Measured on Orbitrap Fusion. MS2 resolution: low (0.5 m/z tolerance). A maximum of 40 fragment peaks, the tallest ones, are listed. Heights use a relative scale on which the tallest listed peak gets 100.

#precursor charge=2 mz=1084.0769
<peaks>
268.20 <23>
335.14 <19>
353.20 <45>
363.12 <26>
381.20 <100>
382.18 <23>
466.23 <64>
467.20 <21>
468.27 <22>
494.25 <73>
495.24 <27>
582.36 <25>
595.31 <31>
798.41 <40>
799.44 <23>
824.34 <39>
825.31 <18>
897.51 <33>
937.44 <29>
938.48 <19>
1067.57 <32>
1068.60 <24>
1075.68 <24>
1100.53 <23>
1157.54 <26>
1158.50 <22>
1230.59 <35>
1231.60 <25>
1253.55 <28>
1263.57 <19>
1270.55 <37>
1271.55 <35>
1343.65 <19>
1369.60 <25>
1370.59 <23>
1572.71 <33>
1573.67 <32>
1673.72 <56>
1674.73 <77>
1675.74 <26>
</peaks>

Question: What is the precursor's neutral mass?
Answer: In daltons, 2166.139, from (m/z − 1.00728) × 2.

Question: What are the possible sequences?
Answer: VGSHITGGDIYGIVSENSLIK(+8)
Assignment confidence: 95%

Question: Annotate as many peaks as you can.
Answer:
y3 or b4	381.20
b5	494.25
a5	466.23
y16	1673.72
a4	353.20
y7	798.41
b9	824.34
b13	1270.55
b13 isotope	1271.55
y11	1230.59
y8	897.51
y15	1572.71
y15 isotope	1573.67
y10	1067.57
b6	595.31
b10	937.44
b13-NH3	1253.55
b5 isotope	495.24
b12	1157.54
b4-H2O	363.12
y11 isotope	1231.60
b14	1369.60
y5	582.36
y10 isotope	1068.60
b11	1100.53
b14 isotope	1370.59
y7 isotope	799.44
y2	268.20
y4	468.27
b12 isotope	1158.50
y12	1343.65
b10 isotope	938.48
b9 isotope	825.31

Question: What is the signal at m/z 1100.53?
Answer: m/z: 1100.53 | Ion: b11 | Description: the first 11 residues (VGSHITGGDIY), charge 1+

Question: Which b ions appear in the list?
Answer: b5, b6, b9, b10, b11, b12, b13 and b14.